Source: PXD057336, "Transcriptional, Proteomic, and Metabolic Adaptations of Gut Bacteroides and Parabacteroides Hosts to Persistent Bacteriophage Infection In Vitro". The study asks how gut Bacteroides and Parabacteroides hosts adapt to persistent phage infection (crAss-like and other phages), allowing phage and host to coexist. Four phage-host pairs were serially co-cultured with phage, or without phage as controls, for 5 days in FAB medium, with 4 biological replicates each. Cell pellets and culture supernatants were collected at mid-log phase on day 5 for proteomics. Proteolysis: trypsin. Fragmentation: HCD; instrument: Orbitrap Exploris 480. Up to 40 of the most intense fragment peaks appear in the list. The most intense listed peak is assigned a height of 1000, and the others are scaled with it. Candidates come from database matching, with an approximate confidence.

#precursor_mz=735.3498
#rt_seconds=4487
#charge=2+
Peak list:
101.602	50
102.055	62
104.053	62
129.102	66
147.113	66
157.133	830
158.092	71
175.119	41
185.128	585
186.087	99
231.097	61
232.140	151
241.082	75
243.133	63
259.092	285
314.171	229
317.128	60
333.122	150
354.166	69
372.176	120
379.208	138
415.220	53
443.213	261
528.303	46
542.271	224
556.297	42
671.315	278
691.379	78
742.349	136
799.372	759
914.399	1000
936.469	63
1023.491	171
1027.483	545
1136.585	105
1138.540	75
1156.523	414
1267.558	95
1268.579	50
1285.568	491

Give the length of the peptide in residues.
13 amino acid residues.

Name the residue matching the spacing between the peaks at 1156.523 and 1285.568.
The spacing comes out at 129.045. That corresponds to glutamate (E), residue mass 129.043.

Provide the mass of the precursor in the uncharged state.
That works out to 1468.685 Da: (m/z − 1.00728) × 2.

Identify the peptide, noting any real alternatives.
AIEELDGAEYFGR
Match confidence: almost certain, 99%
Close rivals: -

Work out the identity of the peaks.
- y8, 914.399
- a2, 157.133
- b2, 185.128
- y9, 1027.483
- y11, 1285.568
- y10, 1156.523
- internal EE, 259.092
- b4, 443.213
- b3, 314.171
- y4, 542.271
- y2, 232.140
- y3, 379.208
- y6, 742.349
- internal IEE, 372.176
- y11-H2O, 1267.558
- internal EE-H2O, 241.082
- y1-NH3, 158.092
- internal IEE-H2O, 354.166
- internal IE, 243.133
- imm E, 102.055
- internal EE-CO, 231.097
- a4, 415.220
- a5, 528.303
- b5, 556.297
- y1, 175.119
Likely co-fragmented peptide: NAM[+15.9949]LSNMAC[+57.0215]SLIK (2+, m/z 734.85): y1 147.113, b2 186.087, b3 333.122, y6 691.379, y9 1023.491, y10 1136.585